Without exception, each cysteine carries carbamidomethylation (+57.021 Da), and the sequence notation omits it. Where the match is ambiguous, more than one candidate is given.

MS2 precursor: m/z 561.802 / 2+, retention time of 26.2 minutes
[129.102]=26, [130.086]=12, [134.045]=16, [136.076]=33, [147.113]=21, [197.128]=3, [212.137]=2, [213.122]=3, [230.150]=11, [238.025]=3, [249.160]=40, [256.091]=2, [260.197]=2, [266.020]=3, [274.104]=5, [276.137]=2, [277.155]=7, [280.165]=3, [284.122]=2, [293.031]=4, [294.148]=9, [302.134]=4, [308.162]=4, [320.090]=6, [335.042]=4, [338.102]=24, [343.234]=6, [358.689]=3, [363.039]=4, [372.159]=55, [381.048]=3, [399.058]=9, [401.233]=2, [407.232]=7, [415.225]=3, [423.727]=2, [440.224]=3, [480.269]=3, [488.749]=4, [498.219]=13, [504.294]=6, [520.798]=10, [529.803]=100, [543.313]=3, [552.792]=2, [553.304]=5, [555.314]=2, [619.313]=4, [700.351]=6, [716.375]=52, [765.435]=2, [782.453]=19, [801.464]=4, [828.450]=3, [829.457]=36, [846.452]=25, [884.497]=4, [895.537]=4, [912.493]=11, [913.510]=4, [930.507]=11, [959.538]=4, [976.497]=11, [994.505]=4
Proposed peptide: YIARPDIM[+15.9949]K
ID confidence: very high, 99%
Modified residues: oxidation on M8
Theoretical neutral mass: 1121.5903 Da
Explained intensity: 67%
Bonds covered: 6 of 8
Source protein: Carboxypeptidase (AO090012000706, Q2UC77)
Precursor neutral mass: 1121.589 Da
Order not fixed by the main ion series: A3-R4, P5-D6
Ions assigned:
[129.102]=26 (y1-H2O), [130.086]=12 (y1-NH3), [134.045]=16 (?), [136.076]=33 (imm. Y), [147.113]=21 (y1), [197.128]=3 (?), [212.137]=2 (?), [213.122]=3 (?), [230.150]=11 (y2-CH4SO), [238.025]=3 (?), [249.160]=40 (a2), [256.091]=2 (?), [260.197]=2 (?), [266.020]=3 (?), [274.104]=5 (?), [276.137]=2 (y2-H2O), [277.155]=7 (b2), [280.165]=3 (?), [284.122]=2 (?), [293.031]=4 (?), [294.148]=9 (y2), [302.134]=4 (?), [308.162]=4 (?), [320.090]=6 (?), [335.042]=4 (?), [338.102]=24 (?), [343.234]=6 (y3-CH4SO), [358.689]=3 (b6^2), [363.039]=4 (?), [372.159]=55 (?), [381.048]=3 (?), [399.058]=9 (?), [401.233]=2 (?), [407.232]=7 (y3), [415.225]=3 (?), [423.727]=2 (y7^2), [440.224]=3 (internal ARPD), [480.269]=3 (y8^2), [488.749]=4 (b8^2), [498.219]=13 (?), [504.294]=6 (b4), [520.798]=10 (?), [529.803]=100 (precursor-CH4SO^2), [543.313]=3 (?), [552.792]=2 (precursor-H2O^2), [553.304]=5 (?), [555.314]=2 (y5-CH4SO), [619.313]=4 (y5), [700.351]=6 (?), [716.375]=52 (b6), [765.435]=2 (?), [782.453]=19 (y7-CH4SO), [801.464]=4 (a7), [828.450]=3 (y7-H2O), [829.457]=36 (b7), [846.452]=25 (y7), [884.497]=4 (?), [895.537]=4 (y8-CH4SO), [912.493]=11 (b8-CH4SO), [913.510]=4 (?), [930.507]=11 (?), [959.538]=4 (y8), [976.497]=11 (b8), [994.505]=4 (?)

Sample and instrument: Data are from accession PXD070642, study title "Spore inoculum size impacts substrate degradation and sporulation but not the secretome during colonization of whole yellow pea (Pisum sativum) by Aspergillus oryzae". The study covers Lathyrus oleraceus and Aspergillus oryzae RIB40. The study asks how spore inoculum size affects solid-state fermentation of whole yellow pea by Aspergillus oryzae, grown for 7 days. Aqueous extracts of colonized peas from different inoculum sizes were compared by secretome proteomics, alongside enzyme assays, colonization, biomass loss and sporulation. Sample details: material: aqueous extract of colonized pea; time: 7 days; medium: whole yellow pea (solid-state fermentation). Digestion was done with trypsin. Instrument | Orbitrap Exploris 480.